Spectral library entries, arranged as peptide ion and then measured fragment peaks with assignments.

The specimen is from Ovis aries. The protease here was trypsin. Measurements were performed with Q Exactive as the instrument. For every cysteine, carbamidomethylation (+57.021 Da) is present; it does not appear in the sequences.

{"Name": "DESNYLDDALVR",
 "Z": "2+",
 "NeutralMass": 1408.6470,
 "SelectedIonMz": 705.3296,
 "data": [[101.072, 20], [102.055, 19, "imm E"], [110.072, 25], [117.103, 9], [120.081, 33], [129.102, 53], [130.066, 10], [130.087, 11], [133.043, 5], [136.076, 46, "imm Y"], [143.118, 9], [147.113, 22], [155.081, 5], [171.113, 5], [173.129, 15], [175.119, 42, "y1"], [179.049, 27], [181.061, 5], [185.165, 12], [187.107, 5], [187.144, 77], [199.072, 12], [201.123, 15], [202.082, 13], [212.103, 13], [213.160, 26], [215.140, 20], [217.082, 41, "a2"], [240.097, 8], [242.151, 5], [245.077, 45, "b2"], [248.161, 9], [258.109, 4], [260.106, 5], [270.109, 2], [277.157, 3], [282.182, 6], [283.178, 3], [284.126, 5], [292.133, 15], [294.181, 5], [296.197, 6], [302.099, 4, "internal DDA"], [305.180, 4], [311.172, 3], [314.098, 3, "b3-H2O"], [317.174, 18], [317.219, 3], [320.128, 3], [332.112, 4, "b3"], [342.130, 4], [342.202, 4], [344.146, 4, "internal LDD"], [348.122, 3], [365.148, 4, "internal SNY"], [374.236, 3], [376.219, 5], [383.192, 5], [386.781, 3], [387.272, 4, "y3"], [392.160, 3], [395.266, 20], [413.277, 4], [415.187, 4], [428.141, 5, "b4-H2O"], [433.213, 11], [435.023, 3], [440.143, 3], [458.310, 44, "y4"], [463.234, 4], [480.244, 4], [564.194, 5], [573.335, 52, "y5"], [593.984, 3], [595.276, 25], [597.283, 3], [609.213, 3, "b5"], [613.335, 4], [652.321, 3], [670.337, 4], [688.364, 88, "y6"], [692.320, 6], [701.350, 4], [708.360, 17], [801.449, 100, "y7"], [803.475, 26], [805.397, 5], [827.435, 4], [849.434, 7], [890.506, 25], [964.510, 52, "y8"], [1003.495, 5], [1053.573, 8], [1062.508, 5], [1078.541, 7], [1148.581, 26], [1154.615, 8], [1165.591, 9, "y10"], [1166.578, 18], [1193.588, 6]]}
Reliability: 0.99

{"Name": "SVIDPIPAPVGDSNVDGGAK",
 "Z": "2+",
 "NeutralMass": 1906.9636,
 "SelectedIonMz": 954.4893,
 "data": [[136.076, 10], [138.054, 3], [141.102, 3], [147.113, 7, "y1"], [155.455, 1], [155.521, 1], [159.091, 6], [159.113, 19, "a2"], [169.097, 3, "b2-H2O"], [169.133, 7, "internal PV-CO"], [175.119, 7], [183.149, 19, "internal PI-CO"], [185.091, 3, "internal DP-CO"], [186.124, 2], [187.092, 2], [187.107, 21, "b2"], [197.128, 6, "internal PV"], [204.087, 2], [204.134, 4], [211.144, 3, "internal PI"], [213.087, 3, "internal DP"], [226.118, 2], [227.175, 2], [229.117, 4, "internal ID"], [230.077, 2, "internal DGG"], [231.096, 2], [240.133, 2], [244.130, 2], [244.164, 1], [255.171, 2], [258.144, 2, "y3-NH3"], [259.103, 2], [261.156, 2], [274.770, 2], [280.166, 2], [298.176, 6], [299.138, 2], [301.042, 1], [318.177, 23], [326.170, 8, "internal IDP"], [332.193, 7, "y4"], [347.191, 2], [359.158, 2, "internal VGDS"], [365.221, 2, "internal PAPV"], [369.177, 3, "internal PVGD"], [374.129, 2, "internal GDSN"], [382.134, 2], [397.205, 3, "b4-H2O"], [415.218, 4, "b4"], [433.203, 20], [447.214, 3, "y5"], [458.184, 2], [483.279, 2], [494.260, 4, "b5-H2O"], [497.166, 2], [512.271, 11, "b5"], [546.287, 11, "y6"], [558.773, 3], [594.180, 3], [612.190, 3], [617.322, 15], [642.316, 3, "y14^2"], [646.253, 4], [669.315, 3], [718.250, 2], [732.350, 10], [747.363, 11, "y8"], [784.339, 3], [836.975, 3], [837.463, 3], [846.391, 15], [919.414, 25, "y10"], [952.440, 9], [959.474, 14], [1057.473, 3], [1074.510, 22], [1115.532, 74, "y12"], [1186.559, 5, "y13"], [1260.586, 5], [1266.611, 5], [1283.618, 100, "y14"], [1374.624, 3], [1493.758, 5, "y16"]]}
Reliability: 0.98

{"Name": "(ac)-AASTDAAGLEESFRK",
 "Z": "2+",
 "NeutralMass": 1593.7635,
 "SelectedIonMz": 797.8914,
 "data": [[110.072, 34], [114.128, 7], [120.081, 14, "imm F"], [129.103, 46, "y1-H2O"], [130.086, 15, "y1-NH3"], [136.076, 59], [141.102, 5], [147.113, 20, "y1"], [158.093, 5], [169.134, 18], [171.076, 5], [173.129, 5], [175.119, 30], [183.150, 7], [185.092, 19, "b2"], [187.072, 6], [187.107, 3], [189.087, 4], [197.129, 20], [199.181, 28], [201.124, 5], [213.087, 12], [223.108, 5], [225.098, 7], [226.119, 4], [227.176, 21], [228.133, 4], [234.145, 6], [239.115, 17], [242.113, 4], [242.150, 4], [254.113, 5, "b3-H2O"], [258.108, 4], [258.145, 4], [261.156, 29], [268.166, 14], [272.126, 4, "b3"], [283.140, 5], [294.147, 4], [298.102, 4], [312.155, 4], [316.112, 4], [317.175, 5], [326.142, 4], [326.175, 6], [327.131, 5], [345.139, 6], [353.191, 7], [355.160, 4, "b4-H2O"], [371.203, 33], [376.185, 5], [412.211, 4], [446.188, 3], [449.497, 3], [455.226, 18], [457.214, 4], [470.192, 5, "b5-H2O"], [472.254, 39], [473.237, 62], [498.265, 4], [503.264, 4], [520.286, 8, "y4-NH3"], [538.302, 29], [543.290, 5], [548.283, 17], [559.229, 5], [566.293, 18], [569.270, 6], [583.272, 7], [585.361, 4], [608.307, 4], [635.314, 7], [640.298, 5], [644.310, 5], [653.328, 33, "y12-H2O^2"], [671.338, 5], [674.810, 9], [711.332, 21], [727.377, 5], [736.351, 7], [763.405, 9], [770.412, 4], [780.366, 4], [781.423, 45], [795.402, 8, "y6"], [799.906, 7], [807.399, 5], [837.413, 6], [906.463, 18], [908.482, 5, "y7"], [965.506, 40, "y8"], [1036.544, 25, "y9"], [1100.515, 6], [1107.550, 6], [1108.562, 8], [1172.494, 6], [1177.576, 6], [1222.615, 8, "y11"], [1323.657, 7, "y12"], [1591.772, 100]]}
Reliability: 0.99

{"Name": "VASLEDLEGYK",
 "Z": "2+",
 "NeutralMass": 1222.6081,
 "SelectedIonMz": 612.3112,
 "data": [[86.097, 100, "imm L/I"], [87.056, 6], [88.040, 4, "imm D"], [101.071, 13], [102.055, 9, "imm E"], [104.053, 6], [110.072, 23], [113.071, 4], [115.087, 10], [120.081, 28], [129.102, 43, "y1-H2O"], [130.087, 16, "y1-NH3"], [133.043, 7], [136.076, 96, "imm Y"], [141.102, 6], [143.082, 5], [143.118, 30, "a2"], [147.113, 31, "y1"], [157.097, 4], [159.076, 4], [169.097, 10], [169.133, 8], [171.113, 23, "b2"], [173.129, 16], [175.119, 15], [179.048, 7], [183.113, 6], [183.150, 5], [185.092, 9], [185.165, 6], [187.145, 9], [196.144, 4], [197.129, 6], [199.180, 6], [200.139, 5], [201.123, 16], [207.113, 9], [211.144, 7], [213.160, 5], [215.139, 9], [216.098, 4], [227.176, 4], [228.134, 4], [229.116, 7], [237.124, 8], [239.114, 8], [240.134, 7, "b3-H2O"], [242.150, 6], [243.134, 7], [248.161, 6], [254.150, 7], [257.123, 4], [258.145, 6, "b3"], [261.123, 5], [280.166, 7], [282.181, 7], [283.143, 9], [298.178, 11], [299.173, 4], [306.146, 3], [310.175, 6, "y2"], [315.167, 7], [317.176, 10], [319.197, 7], [325.187, 5], [355.069, 5], [357.066, 6], [367.197, 12, "y3"], [369.249, 4], [397.246, 3], [432.257, 3], [451.232, 5], [496.240, 5, "y4"], [524.878, 3], [540.907, 27], [541.344, 6], [597.281, 8, "b6-H2O"], [609.322, 7, "y5"], [610.335, 4], [652.282, 3], [654.399, 3], [700.348, 5], [711.133, 9], [719.371, 13], [724.348, 10, "y6"], [725.370, 3], [767.398, 10], [769.408, 17], [798.366, 9], [832.457, 12], [853.397, 21, "y7"], [884.442, 9], [915.476, 5], [916.466, 4], [945.538, 15], [966.474, 3, "y8"], [997.513, 3], [1053.505, 17, "y9"], [1084.792, 12], [1124.533, 3, "y10"]]}
Reliability: 0.99

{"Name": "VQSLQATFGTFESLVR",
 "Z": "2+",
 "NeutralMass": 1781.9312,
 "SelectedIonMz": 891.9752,
 "data": [[129.102, 23], [130.065, 13], [136.076, 30], [141.103, 12], [147.112, 29], [155.082, 15], [158.093, 13, "y1-NH3"], [169.097, 26], [173.128, 22, "internal SL-CO"], [175.119, 100, "y1"], [176.259, 13], [183.149, 12], [187.070, 14], [187.145, 12], [199.072, 27], [201.124, 15, "internal SL"], [211.108, 16, "b2-NH3"], [215.138, 18], [216.096, 13, "internal QS"], [228.134, 54, "b2"], [244.092, 20], [258.143, 21], [297.157, 49, "b3-H2O"], [311.172, 19], [315.166, 16, "b3"], [317.176, 63], [333.596, 13], [346.183, 21], [356.690, 15], [360.170, 14], [425.233, 18], [446.195, 14], [459.266, 20], [474.302, 20, "y4"], [702.120, 22], [801.401, 22], [900.488, 64], [908.477, 67, "y8"], [938.379, 23], [995.577, 25], [1055.563, 70, "y9"], [1123.630, 31], [1156.604, 42, "y10"], [1159.624, 32], [1227.640, 86, "y11"], [1236.407, 23], [1303.622, 27], [1355.676, 40, "y12"], [1555.828, 42, "y14"], [1708.916, 29]]}
Reliability: 0.99